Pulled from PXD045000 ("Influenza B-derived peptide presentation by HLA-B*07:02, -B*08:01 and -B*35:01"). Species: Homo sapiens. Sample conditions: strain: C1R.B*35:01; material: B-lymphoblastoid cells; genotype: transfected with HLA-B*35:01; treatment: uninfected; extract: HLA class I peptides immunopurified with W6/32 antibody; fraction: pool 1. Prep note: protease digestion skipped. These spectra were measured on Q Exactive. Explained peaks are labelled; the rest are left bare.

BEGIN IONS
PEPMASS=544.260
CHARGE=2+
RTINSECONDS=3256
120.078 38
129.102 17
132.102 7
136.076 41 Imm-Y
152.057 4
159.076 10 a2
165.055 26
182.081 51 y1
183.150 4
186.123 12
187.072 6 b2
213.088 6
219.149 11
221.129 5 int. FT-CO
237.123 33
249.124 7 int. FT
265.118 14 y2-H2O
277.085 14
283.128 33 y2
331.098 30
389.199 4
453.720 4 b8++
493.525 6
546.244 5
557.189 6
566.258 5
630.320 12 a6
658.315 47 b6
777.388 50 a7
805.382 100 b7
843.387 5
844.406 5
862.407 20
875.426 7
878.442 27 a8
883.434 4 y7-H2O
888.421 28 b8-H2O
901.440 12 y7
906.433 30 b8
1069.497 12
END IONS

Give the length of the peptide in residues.
9 residues in total.

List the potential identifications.
DASRDLFTY
Confidence: 85%
Also possible: DASDRLFTY 10%

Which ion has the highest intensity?
The ion at m/z 805.382 is b7, corresponding to the first 7 residues (DASRDLF), charge 1+.

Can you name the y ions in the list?
y1, y2 and y7.

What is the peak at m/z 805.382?
Ion b7 is the peak at m/z 805.382: the first 7 residues (DASRDLF), charge 1+.